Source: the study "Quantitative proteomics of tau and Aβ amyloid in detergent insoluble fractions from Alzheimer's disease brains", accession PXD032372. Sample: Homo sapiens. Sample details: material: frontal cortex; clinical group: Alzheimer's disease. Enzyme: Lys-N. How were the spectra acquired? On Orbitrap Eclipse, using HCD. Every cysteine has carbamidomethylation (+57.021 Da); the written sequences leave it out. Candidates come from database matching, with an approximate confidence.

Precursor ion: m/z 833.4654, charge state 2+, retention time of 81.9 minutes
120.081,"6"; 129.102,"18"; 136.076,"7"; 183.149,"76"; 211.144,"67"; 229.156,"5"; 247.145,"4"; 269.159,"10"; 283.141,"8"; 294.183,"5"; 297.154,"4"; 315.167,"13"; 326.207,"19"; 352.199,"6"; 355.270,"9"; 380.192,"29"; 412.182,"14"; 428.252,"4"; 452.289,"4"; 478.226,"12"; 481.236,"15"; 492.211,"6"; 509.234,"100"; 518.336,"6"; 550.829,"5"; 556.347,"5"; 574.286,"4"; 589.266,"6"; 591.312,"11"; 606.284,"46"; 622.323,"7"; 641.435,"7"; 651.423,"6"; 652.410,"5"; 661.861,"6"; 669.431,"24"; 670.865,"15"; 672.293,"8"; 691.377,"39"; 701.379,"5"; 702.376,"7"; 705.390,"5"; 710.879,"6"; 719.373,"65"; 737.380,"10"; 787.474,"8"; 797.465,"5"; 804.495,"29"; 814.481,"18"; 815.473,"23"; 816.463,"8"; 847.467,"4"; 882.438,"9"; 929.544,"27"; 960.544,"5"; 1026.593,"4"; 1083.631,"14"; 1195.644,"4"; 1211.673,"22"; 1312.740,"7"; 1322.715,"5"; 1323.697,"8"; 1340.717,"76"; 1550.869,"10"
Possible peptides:
#1 KLINSLYPPGQEPIP [0.99]
Calculated monoisotopic mass: 1664.9138 Da; Precursor mass error: +1.5 ppm; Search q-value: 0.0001; From protein: Transgelin-3 (TAGLN3, Q9UI15); Position in protein: 64-78; Taxon: Homo sapiens; Precursor neutral mass: 1664.916 Da
Fragment annotation:
136.076 → immonium Y
211.144 → y2-H2O
229.156 → y2
283.141 → int. PGQ
297.154 → int. INS-H2O
315.167 → int. INS
326.207 → y3
355.270 → b3
380.192 → int. PPGQ
412.182 → int. PGQE
428.252 → int. LINS
452.289 → b4-NH3
478.226 → int. NSLY
509.234 → int. PPGQE
556.347 → b5
606.284 → int. PPGQEP
622.323 → y6-H2O
641.435 → a6
651.423 → b6-H2O
652.410 → b6-NH3
661.861 → b12-H2O++
669.431 → b6
670.865 → b12++
710.879 → b13-NH3++
719.373 → y7-H2O
737.380 → y7
814.481 → b7-H2O
815.473 → b7-NH3
929.544 → b8
1026.593 → b9
1083.631 → b10
1211.673 → b11
1322.715 → b12-H2O
1323.697 → b12-NH3
1340.717 → b12
1550.869 → b14